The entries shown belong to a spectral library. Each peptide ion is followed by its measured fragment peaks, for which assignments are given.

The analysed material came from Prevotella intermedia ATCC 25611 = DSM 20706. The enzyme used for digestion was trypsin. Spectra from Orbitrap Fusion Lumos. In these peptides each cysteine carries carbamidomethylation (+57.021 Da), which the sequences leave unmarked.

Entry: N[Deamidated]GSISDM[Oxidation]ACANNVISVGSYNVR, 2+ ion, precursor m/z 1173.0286
1972.885/22 = y18+
1908.886/57 = y18-CH4SO+
1821.855/34 = y17-CH4SO+
1770.827/26 = y16+
1706.831/46 = y16-CH4SO+
1623.792/131 = y15+
1552.754/282 = y14+
1535.731/39 = y14-NH3+
1392.723/248 = y13+
1375.702/29 = y13-NH3+
1351.526/35 = b13+
1334.505/31 = b13-NH3+
1321.687/230 = y12+
1304.660/33 = y12-NH3+
1207.644/198 = y11+
1190.623/26 = y11-NH3+
1138.427/22
1093.601/167 = y10+
1004.518/33
994.532/545 = y9+
979.363/27
976.522/30 = y9-H2O+
962.338/25
935.325/22 = b9-H2O+
889.338/23 = b9-CH4SO+
881.448/1000 = y8+
864.423/27 = y8-NH3+
863.438/24 = y8-H2O+
810.328/25
794.416/228 = y7+
793.303/45 = b8+
775.295/39 = b8-H2O+
729.305/44 = b8-CH4SO+
722.268/27 = b7+
704.256/45 = b7-H2O+
695.347/796 = y6+
678.326/23 = y6-NH3+
658.266/24 = b7-CH4SO+
652.209/27
640.255/23
638.326/78 = y5+
613.366/34
581.169/26
575.232/26 = b6+
559.229/25
557.220/26 = b6-H2O+
551.294/69 = y4+
539.210/24
460.203/23 = b5+
442.193/29 = b5-H2O+
421.139/46 = SDM[Oxidation]A internal
388.230/103 = y3+
371.203/31 = y3-NH3+
355.161/43 = b4-H2O+
350.101/59 = SDM[Oxidation] internal
345.177/35 = GSIS internal
329.109/22
327.166/49
274.187/40 = y2+
263.069/23 = DM[Oxidation] internal
260.087/86 = b3+
242.077/68 = b3-H2O+
232.092/23 = a3+
175.118/108 = y1+
Match confidence: secure